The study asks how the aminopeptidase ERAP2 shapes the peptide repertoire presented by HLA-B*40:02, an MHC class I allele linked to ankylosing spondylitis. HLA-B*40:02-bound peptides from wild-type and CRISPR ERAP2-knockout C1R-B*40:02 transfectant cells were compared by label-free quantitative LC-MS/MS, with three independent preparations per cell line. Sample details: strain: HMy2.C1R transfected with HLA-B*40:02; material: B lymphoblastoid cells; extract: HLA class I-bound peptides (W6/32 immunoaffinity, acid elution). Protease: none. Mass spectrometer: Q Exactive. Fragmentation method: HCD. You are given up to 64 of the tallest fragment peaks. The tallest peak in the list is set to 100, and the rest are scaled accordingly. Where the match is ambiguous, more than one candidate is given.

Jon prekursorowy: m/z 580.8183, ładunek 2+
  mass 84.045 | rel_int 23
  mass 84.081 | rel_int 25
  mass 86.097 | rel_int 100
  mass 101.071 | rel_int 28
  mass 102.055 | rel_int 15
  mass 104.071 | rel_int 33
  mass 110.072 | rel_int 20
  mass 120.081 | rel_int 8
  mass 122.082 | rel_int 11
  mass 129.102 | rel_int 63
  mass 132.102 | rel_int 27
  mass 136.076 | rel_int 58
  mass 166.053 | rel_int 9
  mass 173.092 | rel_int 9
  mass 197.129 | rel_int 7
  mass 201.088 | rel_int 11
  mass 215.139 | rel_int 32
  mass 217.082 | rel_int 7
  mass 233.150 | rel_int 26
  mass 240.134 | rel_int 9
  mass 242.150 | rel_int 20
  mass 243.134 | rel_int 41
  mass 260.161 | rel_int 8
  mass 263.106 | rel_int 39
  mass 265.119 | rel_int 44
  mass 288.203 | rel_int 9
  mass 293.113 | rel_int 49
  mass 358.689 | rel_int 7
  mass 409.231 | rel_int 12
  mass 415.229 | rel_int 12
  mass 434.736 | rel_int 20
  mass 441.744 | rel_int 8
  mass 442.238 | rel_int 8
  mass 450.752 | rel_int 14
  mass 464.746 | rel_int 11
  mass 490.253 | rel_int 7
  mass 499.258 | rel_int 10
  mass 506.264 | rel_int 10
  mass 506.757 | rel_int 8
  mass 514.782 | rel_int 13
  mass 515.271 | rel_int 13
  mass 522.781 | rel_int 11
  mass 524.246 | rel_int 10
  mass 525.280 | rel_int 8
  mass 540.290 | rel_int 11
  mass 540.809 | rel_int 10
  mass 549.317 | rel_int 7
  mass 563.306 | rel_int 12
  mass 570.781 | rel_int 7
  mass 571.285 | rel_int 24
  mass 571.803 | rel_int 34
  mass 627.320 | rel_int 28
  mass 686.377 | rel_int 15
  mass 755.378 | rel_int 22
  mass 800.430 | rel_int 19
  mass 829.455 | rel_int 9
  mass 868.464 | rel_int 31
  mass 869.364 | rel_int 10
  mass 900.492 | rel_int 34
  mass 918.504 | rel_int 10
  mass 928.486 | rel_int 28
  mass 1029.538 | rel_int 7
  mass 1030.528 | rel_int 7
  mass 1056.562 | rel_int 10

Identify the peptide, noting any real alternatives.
{"LESRVTNQTL": 0.99}

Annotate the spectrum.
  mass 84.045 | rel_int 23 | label immonium E-H2O
  mass 84.081 | rel_int 25 | label ?
  mass 86.097 | rel_int 100 | label immonium L/I
  mass 101.071 | rel_int 28 | label immonium Q
  mass 102.055 | rel_int 15 | label immonium E
  mass 104.071 | rel_int 33 | label ?
  mass 110.072 | rel_int 20 | label ?
  mass 120.081 | rel_int 8 | label ?
  mass 122.082 | rel_int 11 | label ?
  mass 129.102 | rel_int 63 | label ?
  mass 132.102 | rel_int 27 | label y1
  mass 136.076 | rel_int 58 | label ?
  mass 166.053 | rel_int 9 | label ?
  mass 173.092 | rel_int 9 | label ?
  mass 197.129 | rel_int 7 | label ?
  mass 201.088 | rel_int 11 | label ?
  mass 215.139 | rel_int 32 | label a2
  mass 217.082 | rel_int 7 | label ?
  mass 233.150 | rel_int 26 | label y2
  mass 240.134 | rel_int 9 | label ?
  mass 242.150 | rel_int 20 | label ?
  mass 243.134 | rel_int 41 | label b2
  mass 260.161 | rel_int 8 | label ?
  mass 263.106 | rel_int 39 | label ?
  mass 265.119 | rel_int 44 | label ?
  mass 288.203 | rel_int 9 | label ?
  mass 293.113 | rel_int 49 | label ?
  mass 358.689 | rel_int 7 | label ?
  mass 409.231 | rel_int 12 | label ?
  mass 415.229 | rel_int 12 | label ?
  mass 434.736 | rel_int 20 | label ?
  mass 441.744 | rel_int 8 | label ?
  mass 442.238 | rel_int 8 | label ?
  mass 450.752 | rel_int 14 | label y8-H2O 2+
  mass 464.746 | rel_int 11 | label b8 2+
  mass 490.253 | rel_int 7 | label ?
  mass 499.258 | rel_int 10 | label ?
  mass 506.264 | rel_int 10 | label b9-H2O 2+
  mass 506.757 | rel_int 8 | label b9-NH3 2+
  mass 514.782 | rel_int 13 | label ?
  mass 515.271 | rel_int 13 | label b9 2+
  mass 522.781 | rel_int 11 | label ?
  mass 524.246 | rel_int 10 | label ?
  mass 525.280 | rel_int 8 | label ?
  mass 540.290 | rel_int 11 | label ?
  mass 540.809 | rel_int 10 | label ?
  mass 549.317 | rel_int 7 | label ?
  mass 563.306 | rel_int 12 | label ?
  mass 570.781 | rel_int 7 | label ?
  mass 571.285 | rel_int 24 | label ?
  mass 571.803 | rel_int 34 | label ?
  mass 627.320 | rel_int 28 | label ?
  mass 686.377 | rel_int 15 | label b6
  mass 755.378 | rel_int 22 | label ?
  mass 800.430 | rel_int 19 | label b7
  mass 829.455 | rel_int 9 | label ?
  mass 868.464 | rel_int 31 | label ?
  mass 869.364 | rel_int 10 | label ?
  mass 900.492 | rel_int 34 | label y8-H2O
  mass 918.504 | rel_int 10 | label y8
  mass 928.486 | rel_int 28 | label b8
  mass 1029.538 | rel_int 7 | label b9
  mass 1030.528 | rel_int 7 | label y9-NH3
  mass 1056.562 | rel_int 10 | label ?